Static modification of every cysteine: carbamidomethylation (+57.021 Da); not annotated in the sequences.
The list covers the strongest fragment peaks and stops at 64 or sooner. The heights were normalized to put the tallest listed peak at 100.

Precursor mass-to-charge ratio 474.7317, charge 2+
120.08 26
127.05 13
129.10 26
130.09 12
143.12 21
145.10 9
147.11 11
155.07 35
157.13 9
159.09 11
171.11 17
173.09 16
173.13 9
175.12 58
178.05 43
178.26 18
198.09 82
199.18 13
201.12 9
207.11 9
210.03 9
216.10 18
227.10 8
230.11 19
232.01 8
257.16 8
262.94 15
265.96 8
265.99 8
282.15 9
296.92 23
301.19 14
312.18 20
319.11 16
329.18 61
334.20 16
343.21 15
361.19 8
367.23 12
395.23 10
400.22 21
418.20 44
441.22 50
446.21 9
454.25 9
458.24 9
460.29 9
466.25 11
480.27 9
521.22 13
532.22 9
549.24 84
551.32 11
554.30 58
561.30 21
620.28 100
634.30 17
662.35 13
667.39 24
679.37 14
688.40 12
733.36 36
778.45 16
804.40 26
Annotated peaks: 175.12 (y1+ +R), 418.20 (y4+ +GAD), 549.24 (y5+ +M), 620.28 (y6+ +A), 733.36 (y7+ +L), 804.40 (y8+ +A), 216.10 (b2+ +[+43.0058]-TA), 329.18 (b3+ +L), 400.22 (b4+ +A), 532.22 (y5-NH3+), 198.09 (b2-H2O+), 301.19 (a3+)
Peptide matches:
* [+43.0058]-TALAMGADR (prob. 90%)
Chemical formula: C37H65N13O14S
Theoretical neutral mass: 947.4495 Da
Bonds covered: 6 of 8
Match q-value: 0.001
Neutral mass: 947.449 Da
Residues the ladder does not order: G6-D8

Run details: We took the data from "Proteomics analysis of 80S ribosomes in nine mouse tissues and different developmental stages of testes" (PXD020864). Origin (species): Mus musculus. Sample details: material: kidney; time: adult; extract: 80S ribosome (monosome) proteins. The peptides result from digestion with trypsin. The fragmentation method was HCD, and the measurements were made on Orbitrap Fusion Lumos.